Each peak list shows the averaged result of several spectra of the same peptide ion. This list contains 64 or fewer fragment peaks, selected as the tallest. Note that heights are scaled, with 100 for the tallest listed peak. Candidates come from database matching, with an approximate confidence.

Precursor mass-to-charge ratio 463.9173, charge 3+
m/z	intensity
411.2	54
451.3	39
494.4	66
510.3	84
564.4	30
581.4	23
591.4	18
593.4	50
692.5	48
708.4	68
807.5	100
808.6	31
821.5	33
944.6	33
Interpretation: STVSAHDVVIFSK
Est. probability: 0.90
Chemical formula: C62H100N16O20 | Calculated mass: 1388.7300 Da | Bonds covered: 5 of 12 | Stretches of unproven order: S1-A5, I10-K13
Matched peaks: {"494.4": "y4", "593.4": "y5", "692.5": "y6", "807.5": "y7", "808.6": "y7 13C", "944.6": "y8"}

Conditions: The sample originates from Zea mays. Peptide fragmentation: HCD. Fragment m/z values are accurate only to about 0.5.